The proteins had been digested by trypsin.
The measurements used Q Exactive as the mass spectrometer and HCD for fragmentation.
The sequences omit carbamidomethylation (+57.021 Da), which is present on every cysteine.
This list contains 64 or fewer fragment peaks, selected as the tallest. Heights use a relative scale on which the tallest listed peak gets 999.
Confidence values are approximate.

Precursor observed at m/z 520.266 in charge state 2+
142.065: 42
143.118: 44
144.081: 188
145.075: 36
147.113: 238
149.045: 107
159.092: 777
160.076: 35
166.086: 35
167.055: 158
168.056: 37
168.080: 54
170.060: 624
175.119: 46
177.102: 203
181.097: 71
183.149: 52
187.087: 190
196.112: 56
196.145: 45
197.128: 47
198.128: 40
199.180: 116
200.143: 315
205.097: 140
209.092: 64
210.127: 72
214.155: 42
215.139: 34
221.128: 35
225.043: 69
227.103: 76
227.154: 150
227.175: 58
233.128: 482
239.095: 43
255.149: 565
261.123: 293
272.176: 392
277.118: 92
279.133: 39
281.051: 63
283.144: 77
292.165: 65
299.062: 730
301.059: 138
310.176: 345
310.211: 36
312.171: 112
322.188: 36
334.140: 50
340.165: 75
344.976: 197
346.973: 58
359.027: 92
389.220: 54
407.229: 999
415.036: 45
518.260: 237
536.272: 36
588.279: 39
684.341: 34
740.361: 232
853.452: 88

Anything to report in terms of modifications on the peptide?
The answer is no.

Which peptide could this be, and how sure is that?
WLGFEPYK
Assignment confidence: confident

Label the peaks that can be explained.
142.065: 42 none
143.118: 44 none
144.081: 188 none
145.075: 36 none
147.113: 238 y(1)
149.045: 107 none
159.092: 777 imm(W)
160.076: 35 none
166.086: 35 none
167.055: 158 none
168.056: 37 none
168.080: 54 none
170.060: 624 none
175.119: 46 none
177.102: 203 none
181.097: 71 none
183.149: 52 none
187.087: 190 none
196.112: 56 none
196.145: 45 none
197.128: 47 none
198.128: 40 none
199.180: 116 none
200.143: 315 none
205.097: 140 none
209.092: 64 none
210.127: 72 none
214.155: 42 none
215.139: 34 none
221.128: 35 none
225.043: 69 none
227.103: 76 none
227.154: 150 none
227.175: 58 none
233.128: 482 none
239.095: 43 none
255.149: 565 none
261.123: 293 none
272.176: 392 a(2)
277.118: 92 none
279.133: 39 none
281.051: 63 none
283.144: 77 none
292.165: 65 y(2)-H2O
299.062: 730 none
301.059: 138 none
310.176: 345 y(2)
310.211: 36 none
312.171: 112 none
322.188: 36 none
334.140: 50 int GFE
340.165: 75 none
344.976: 197 none
346.973: 58 none
359.027: 92 none
389.220: 54 y(3)-H2O
407.229: 999 y(3)
415.036: 45 none
518.260: 237 y(4)-H2O
536.272: 36 y(4)
588.279: 39 none
684.341: 34 none
740.361: 232 y(6)
853.452: 88 y(7)

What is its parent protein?
glutamine--tRNA ligase (MMYC01_209949, A0A175VT20), residues 144 to 151.

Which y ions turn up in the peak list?
y1, y2, y3, y4, y6 and y7.